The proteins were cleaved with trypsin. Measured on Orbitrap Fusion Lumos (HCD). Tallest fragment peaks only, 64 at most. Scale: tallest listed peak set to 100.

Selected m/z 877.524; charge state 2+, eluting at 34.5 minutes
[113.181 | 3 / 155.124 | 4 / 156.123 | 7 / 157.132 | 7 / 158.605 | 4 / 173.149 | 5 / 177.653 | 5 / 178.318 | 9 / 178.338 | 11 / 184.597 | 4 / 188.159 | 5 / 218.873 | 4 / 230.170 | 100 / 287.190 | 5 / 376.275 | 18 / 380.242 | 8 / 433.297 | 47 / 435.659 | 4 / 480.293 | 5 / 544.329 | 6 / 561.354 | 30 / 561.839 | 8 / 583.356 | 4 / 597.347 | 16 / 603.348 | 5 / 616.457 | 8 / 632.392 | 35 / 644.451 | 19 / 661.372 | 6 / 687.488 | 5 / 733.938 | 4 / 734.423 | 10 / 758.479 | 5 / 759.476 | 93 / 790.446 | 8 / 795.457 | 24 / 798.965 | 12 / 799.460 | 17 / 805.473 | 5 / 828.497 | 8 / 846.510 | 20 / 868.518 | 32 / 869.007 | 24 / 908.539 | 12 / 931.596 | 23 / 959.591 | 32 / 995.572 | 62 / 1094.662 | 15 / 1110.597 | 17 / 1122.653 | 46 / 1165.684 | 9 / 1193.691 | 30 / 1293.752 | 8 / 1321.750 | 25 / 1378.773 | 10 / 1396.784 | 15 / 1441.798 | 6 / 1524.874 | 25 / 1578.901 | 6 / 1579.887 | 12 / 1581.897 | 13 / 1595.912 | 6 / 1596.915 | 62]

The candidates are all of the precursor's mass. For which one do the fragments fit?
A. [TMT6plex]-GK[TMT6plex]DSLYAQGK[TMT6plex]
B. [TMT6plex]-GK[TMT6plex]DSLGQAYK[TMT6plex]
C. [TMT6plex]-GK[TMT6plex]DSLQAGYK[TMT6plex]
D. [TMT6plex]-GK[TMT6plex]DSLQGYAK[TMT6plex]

Choice A, [TMT6plex]-GK[TMT6plex]DSLYAQGK[TMT6plex]. A count of matched b and y ions gives 19 for A, 13 for B, 14 for C and 14 for D.

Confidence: 99%
What each peak is:
y1 376.28
y2 433.30
y3 561.35
y4 632.39
y5 795.46
y6 908.54
y7 995.57
y8 1110.60
b1 287.19
b2 644.45
b3 759.48
b4 846.51
b5 959.59
b6 1122.65
b7 1193.69
b7++ 597.35
b8 1321.75
b8++ 661.37
b9 1378.77
y3-NH3 544.33
b4-H2O 828.50
a2 616.46
a5 931.60
a6 1094.66
a8 1293.75
precursor-H2O++ 868.52
precursor-NH3++ 869.01
whole tag 230.17